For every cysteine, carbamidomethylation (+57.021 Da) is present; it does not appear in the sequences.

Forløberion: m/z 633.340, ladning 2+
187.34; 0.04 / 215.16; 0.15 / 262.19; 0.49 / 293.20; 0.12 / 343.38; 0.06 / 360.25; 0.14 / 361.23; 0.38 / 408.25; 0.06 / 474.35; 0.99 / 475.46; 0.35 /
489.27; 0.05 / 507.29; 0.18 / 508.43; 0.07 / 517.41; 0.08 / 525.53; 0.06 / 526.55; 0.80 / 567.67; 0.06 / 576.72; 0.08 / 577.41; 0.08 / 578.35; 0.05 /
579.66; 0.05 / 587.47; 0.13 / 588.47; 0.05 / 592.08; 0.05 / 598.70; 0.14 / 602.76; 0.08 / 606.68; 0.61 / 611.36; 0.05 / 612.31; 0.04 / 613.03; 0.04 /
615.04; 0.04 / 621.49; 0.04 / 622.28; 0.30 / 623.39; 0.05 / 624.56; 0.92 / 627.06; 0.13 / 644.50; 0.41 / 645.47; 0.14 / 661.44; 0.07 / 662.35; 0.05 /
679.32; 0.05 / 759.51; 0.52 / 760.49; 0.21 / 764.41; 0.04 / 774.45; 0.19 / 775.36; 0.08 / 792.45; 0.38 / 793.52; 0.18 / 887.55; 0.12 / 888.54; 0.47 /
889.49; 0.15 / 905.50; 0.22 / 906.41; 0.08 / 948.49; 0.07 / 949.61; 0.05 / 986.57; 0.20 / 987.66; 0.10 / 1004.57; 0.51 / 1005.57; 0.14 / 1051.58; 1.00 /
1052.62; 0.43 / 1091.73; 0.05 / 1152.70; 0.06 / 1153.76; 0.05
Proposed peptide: LTYEDGILVSR
Conf.: secure, 99%
PTMs: none
Elemental formula: C56H92N14O19
Residues the ladder does not order: none
Ions assigned: 262.19 = y2 | 361.23 = y3 | 474.35 = y4 | 587.47 = y5 | 644.50 = y6 | 759.51 = y7 | 888.54 = y8 | 1051.58 = y9 | 526.55 = y9++ | 1152.70 = y10 | 215.16 = b2 | 507.29 = b4 | 622.28 = b5 | 679.32 = b6 | 792.45 = b7 | 905.50 = b8 | 1004.57 = b9 | 1091.73 = b10 | 360.25 = b3-H2O | 489.27 = b4-H2O | 661.44 = b6-H2O | 774.45 = b7-H2O | 887.55 = b8-H2O | 986.57 = b9-H2O | 764.41 = a7 | 624.56 = prec-H2O++ | 475.46 = y4 13C | 508.43 = b4 13C | 588.47 = y5 13C | 623.39 = b5 13C | 645.47 = y6 13C | 760.49 = y7 13C | 775.36 = b7-H2O 13C | 793.52 = b7 13C | 889.49 = y8 13C | 906.41 = b8 13C | 987.66 = b9-H2O 13C | 1005.57 = b9 13C | 1052.62 = y9 13C | 1153.76 = y10 13C

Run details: The biological material was derived from Eubacterium limosum. Conditions of this sample: strain: ATCC 8486; genome: CP019962.1; material: cells; treatment: gamma-butyrobetaine as growth substrate; dose: 50 mM; medium: defined anaerobic low salt medium. Protease: trypsin. The mass spectrometer used for acquisition was Orbitrap Fusion. Fragment masses are of low resolution, good to about 0.5 m/z.